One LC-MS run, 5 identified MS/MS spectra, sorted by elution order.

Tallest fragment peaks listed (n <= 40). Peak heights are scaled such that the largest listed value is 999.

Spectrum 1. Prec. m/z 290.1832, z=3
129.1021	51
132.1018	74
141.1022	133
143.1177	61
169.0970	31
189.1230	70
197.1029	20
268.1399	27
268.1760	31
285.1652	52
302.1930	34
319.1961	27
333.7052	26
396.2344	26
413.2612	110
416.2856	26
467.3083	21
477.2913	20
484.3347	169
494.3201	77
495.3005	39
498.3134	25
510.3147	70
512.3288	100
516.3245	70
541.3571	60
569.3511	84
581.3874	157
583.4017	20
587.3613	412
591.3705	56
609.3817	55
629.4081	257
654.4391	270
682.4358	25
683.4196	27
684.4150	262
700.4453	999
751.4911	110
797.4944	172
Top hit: APAGRKVGL - 95%
Error: -1.5 ppm
Bond coverage: 6 of 8
Measured neutral mass: 867.528 Da
Order not fixed by the main ion series: G4-R5, K6-V7
Matched peaks:
129.1021	51 "unknown"
132.1018	74 "y(1)"
141.1022	133 "a(2)"
143.1177	61 "unknown"
169.0970	31 "b(2)"
189.1230	70 "y(2)"
197.1029	20 "unknown"
268.1399	27 "unknown"
268.1760	31 "unknown"
285.1652	52 "internal-AGR"
302.1930	34 "unknown"
319.1961	27 "unknown"
333.7052	26 "unknown"
396.2344	26 "unknown"
413.2612	110 "internal-AGRK"
416.2856	26 "y(4)"
467.3083	21 "unknown"
477.2913	20 "unknown"
484.3347	169 "unknown"
494.3201	77 "unknown"
495.3005	39 "unknown"
498.3134	25 "unknown"
510.3147	70 "internal-PAGRK"
512.3288	100 "unknown"
516.3245	70 "unknown"
541.3571	60 "unknown"
569.3511	84 "unknown"
581.3874	157 "unknown"
583.4017	20 "unknown"
587.3613	412 "unknown"
591.3705	56 "unknown"
609.3817	55 "internal-PAGRKV"
629.4081	257 "y(6)"
654.4391	270 "unknown"
682.4358	25 "unknown"
683.4196	27 "y(7)-NH3"
684.4150	262 "unknown"
700.4453	999 "y(7)"
751.4911	110 "unknown"
797.4944	172 "y(8)"

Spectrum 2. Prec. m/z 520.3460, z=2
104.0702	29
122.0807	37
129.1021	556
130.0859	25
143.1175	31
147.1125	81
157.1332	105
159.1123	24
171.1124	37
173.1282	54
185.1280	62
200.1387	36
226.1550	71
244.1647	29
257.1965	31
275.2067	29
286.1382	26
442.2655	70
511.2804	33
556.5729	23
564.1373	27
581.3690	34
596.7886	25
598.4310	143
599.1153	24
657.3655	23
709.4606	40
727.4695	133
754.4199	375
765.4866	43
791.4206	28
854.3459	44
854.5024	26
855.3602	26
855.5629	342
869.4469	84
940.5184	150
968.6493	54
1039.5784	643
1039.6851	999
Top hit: ALKEPIIKK - 99%
Error: -2.6 ppm
Bond coverage: 6 of 8
Measured neutral mass: 1038.677 Da
Order not fixed by the main ion series: P5-I7
Matched peaks:
104.0702	29 "unknown"
122.0807	37 "unknown"
129.1021	556 "y(1)-H2O"
130.0859	25 "y(1)-NH3"
143.1175	31 "unknown"
147.1125	81 "y(1)"
157.1332	105 "a(2)"
159.1123	24 "unknown"
171.1124	37 "unknown"
173.1282	54 "unknown"
185.1280	62 "b(2)"
200.1387	36 "unknown"
226.1550	71 "unknown"
244.1647	29 "unknown"
257.1965	31 "y(2)-H2O"
275.2067	29 "y(2)"
286.1382	26 "unknown"
442.2655	70 "b(4)"
511.2804	33 "unknown"
556.5729	23 "unknown"
564.1373	27 "unknown"
581.3690	34 "unknown"
596.7886	25 "unknown"
598.4310	143 "y(5)"
599.1153	24 "unknown"
657.3655	23 "unknown"
709.4606	40 "y(6)-H2O"
727.4695	133 "y(6)"
754.4199	375 "unknown"
765.4866	43 "b(7)"
791.4206	28 "unknown"
854.3459	44 "unknown"
854.5024	26 "unknown"
855.3602	26 "unknown"
855.5629	342 "y(7)"
869.4469	84 "unknown"
940.5184	150 "unknown"
968.6493	54 "y(8)"
1039.5784	643 "unknown"
1039.6851	999 "prec"

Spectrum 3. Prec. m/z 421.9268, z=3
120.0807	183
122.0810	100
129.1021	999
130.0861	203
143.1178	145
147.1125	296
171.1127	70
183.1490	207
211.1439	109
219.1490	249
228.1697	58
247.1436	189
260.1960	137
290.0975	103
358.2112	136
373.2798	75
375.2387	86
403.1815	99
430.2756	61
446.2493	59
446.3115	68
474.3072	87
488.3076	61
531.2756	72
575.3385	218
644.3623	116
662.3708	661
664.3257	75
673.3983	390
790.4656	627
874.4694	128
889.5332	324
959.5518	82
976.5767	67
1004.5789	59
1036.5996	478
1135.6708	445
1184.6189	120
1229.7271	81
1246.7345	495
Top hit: KVFVKSSDLLK - 99%
Error: -1.0 ppm
Bond coverage: 10 of 10
Measured neutral mass: 1262.759 Da
Order not fixed by the main ion series: none
Matched peaks:
120.0807	183 "F immonium"
122.0810	100 "unknown"
129.1021	999 "y(1)-H2O"
130.0861	203 "y(1)-NH3"
143.1178	145 "unknown"
147.1125	296 "y(1)"
171.1127	70 "unknown"
183.1490	207 "unknown"
211.1439	109 "b(2)-NH3"
219.1490	249 "internal-VF-CO"
228.1697	58 "b(2)"
247.1436	189 "internal-VF"
260.1960	137 "y(2)"
290.0975	103 "internal-SSD"
358.2112	136 "b(3)-NH3"
373.2798	75 "y(3)"
375.2387	86 "b(3)"
403.1815	99 "internal-SSDL"
430.2756	61 "unknown"
446.2493	59 "b(8)^2+"
446.3115	68 "a(4)"
474.3072	87 "b(4)"
488.3076	61 "y(4)"
531.2756	72 "unknown"
575.3385	218 "y(5)"
644.3623	116 "y(6)-H2O"
662.3708	661 "y(6)"
664.3257	75 "unknown"
673.3983	390 "unknown"
790.4656	627 "y(7)"
874.4694	128 "b(8)-NH3"
889.5332	324 "y(8)"
959.5518	82 "unknown"
976.5767	67 "a(9)"
1004.5789	59 "b(9)"
1036.5996	478 "y(9)"
1135.6708	445 "y(10)"
1184.6189	120 "unknown"
1229.7271	81 "unknown"
1246.7345	495 "unknown"

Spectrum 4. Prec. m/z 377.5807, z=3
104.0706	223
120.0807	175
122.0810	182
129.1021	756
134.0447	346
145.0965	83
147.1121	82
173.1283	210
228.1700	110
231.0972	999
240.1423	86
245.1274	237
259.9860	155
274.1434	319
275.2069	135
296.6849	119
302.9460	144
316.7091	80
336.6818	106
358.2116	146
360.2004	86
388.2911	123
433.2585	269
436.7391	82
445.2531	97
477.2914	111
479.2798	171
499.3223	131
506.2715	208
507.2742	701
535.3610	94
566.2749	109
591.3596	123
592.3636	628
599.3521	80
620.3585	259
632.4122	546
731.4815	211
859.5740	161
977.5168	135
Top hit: ATVKVPFLKK - 99%
Error: -1.8 ppm
Bond coverage: 7 of 9
Measured neutral mass: 1129.720 Da
Order not fixed by the main ion series: A1-V3
Matched peaks:
104.0706	223 "unknown"
120.0807	175 "F immonium"
122.0810	182 "unknown"
129.1021	756 "y(1)-H2O"
134.0447	346 "unknown"
145.0965	83 "a(2)"
147.1121	82 "y(1)"
173.1283	210 "unknown"
228.1700	110 "unknown"
231.0972	999 "unknown"
240.1423	86 "unknown"
245.1274	237 "unknown"
259.9860	155 "unknown"
274.1434	319 "unknown"
275.2069	135 "y(2)"
296.6849	119 "unknown"
302.9460	144 "unknown"
316.7091	80 "y(5)^2+"
336.6818	106 "unknown"
358.2116	146 "internal-PFL"
360.2004	86 "unknown"
388.2911	123 "y(3)"
433.2585	269 "unknown"
436.7391	82 "unknown"
445.2531	97 "unknown"
477.2914	111 "unknown"
479.2798	171 "unknown"
499.3223	131 "b(5)"
506.2715	208 "unknown"
507.2742	701 "unknown"
535.3610	94 "y(4)"
566.2749	109 "unknown"
591.3596	123 "unknown"
592.3636	628 "unknown"
599.3521	80 "unknown"
620.3585	259 "unknown"
632.4122	546 "y(5)"
731.4815	211 "y(6)"
859.5740	161 "y(7)"
977.5168	135 "unknown"

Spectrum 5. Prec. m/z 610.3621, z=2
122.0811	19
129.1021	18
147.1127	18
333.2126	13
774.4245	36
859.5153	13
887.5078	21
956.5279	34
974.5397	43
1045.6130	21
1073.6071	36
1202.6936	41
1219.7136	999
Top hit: RLVNYQISVK - 90%
Error: +1.0 ppm
Bond coverage: 4 of 9
Measured neutral mass: 1218.710 Da
Order not fixed by the main ion series: R1-Q6
Matched peaks:
122.0811	19 "unknown"
129.1021	18 "y(1)-H2O"
147.1127	18 "y(1)"
333.2126	13 "y(3)"
774.4245	36 "b(6)"
859.5153	13 "a(7)"
887.5078	21 "b(7)"
956.5279	34 "b(8)-H2O"
974.5397	43 "b(8)"
1045.6130	21 "a(9)"
1073.6071	36 "b(9)"
1202.6936	41 "unknown"
1219.7136	999 "prec"

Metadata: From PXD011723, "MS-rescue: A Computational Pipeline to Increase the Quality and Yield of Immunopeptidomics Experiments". Sample organism: Homo sapiens. Take into account that no protease digestion was applied to these peptides. Instrument: Orbitrap Fusion Lumos.